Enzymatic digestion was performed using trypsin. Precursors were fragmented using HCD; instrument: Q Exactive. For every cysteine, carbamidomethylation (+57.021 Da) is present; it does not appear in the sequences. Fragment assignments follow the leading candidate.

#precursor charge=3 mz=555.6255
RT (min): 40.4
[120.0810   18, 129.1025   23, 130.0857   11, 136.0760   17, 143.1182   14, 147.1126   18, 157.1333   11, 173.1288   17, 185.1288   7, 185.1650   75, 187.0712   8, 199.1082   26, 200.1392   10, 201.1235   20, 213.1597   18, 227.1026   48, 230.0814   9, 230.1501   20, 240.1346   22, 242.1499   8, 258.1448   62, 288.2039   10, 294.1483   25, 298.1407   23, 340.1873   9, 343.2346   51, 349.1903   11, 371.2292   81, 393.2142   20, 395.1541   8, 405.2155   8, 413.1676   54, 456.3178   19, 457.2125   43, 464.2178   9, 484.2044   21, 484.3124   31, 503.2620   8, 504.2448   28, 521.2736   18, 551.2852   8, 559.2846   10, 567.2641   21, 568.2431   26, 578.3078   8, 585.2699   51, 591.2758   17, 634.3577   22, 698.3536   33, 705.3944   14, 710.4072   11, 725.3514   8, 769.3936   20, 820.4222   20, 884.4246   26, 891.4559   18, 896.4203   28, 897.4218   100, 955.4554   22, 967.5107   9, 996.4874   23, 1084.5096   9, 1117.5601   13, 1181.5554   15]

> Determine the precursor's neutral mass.
In daltons, 1663.855, from (m/z − 1.00728) × 3.

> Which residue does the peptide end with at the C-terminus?
Lysine, K.

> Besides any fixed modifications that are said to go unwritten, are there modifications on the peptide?
Yes. Present: oxidation on M14.

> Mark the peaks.
y1-H2O 129.1025; y1-NH3 130.0857; immonium Y 136.0760; y1 147.1126; internal-AI-CO 157.1333; a2 173.1288; internal-AI 185.1288; internal-AD 187.0712; internal-PE-CO 199.1082; b2 201.1235; internal-PE 227.1026; a3 230.1501; b3-H2O 240.1346; internal-IQ 242.1499; b3 258.1448; y2 294.1483; internal-PEA 298.1407; internal-IPE 340.1873; a4 343.2346; b4 371.2292; y3-CH4SO 393.2142; internal-IQY 405.2155; internal-PEAD 413.1676; a5 456.3178; y3 457.2125; internal-PEADA 484.2044; b5 484.3124; y4-CH4SO 521.2736; y4-H2O 567.2641; y4-NH3 568.2431; y4 585.2699; y10 2+ 591.2758; y5-CH4SO 634.3577; y5 698.3536; y6-CH4SO 705.3944; b7 710.4072; y6 769.3936; y7-CH4SO 820.4222; y7 884.4246; y8-CH4SO 891.4559; y8 955.4554; b10 967.5107; y10-CH4SO 1117.5601; y10 1181.5554

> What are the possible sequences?
LSGIIPEADAIQYM(ox)K
Match confidence: very high

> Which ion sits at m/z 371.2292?
The signal at m/z 371.2292 is annotated b4: the first 4 residues (LSGI), charge 1+.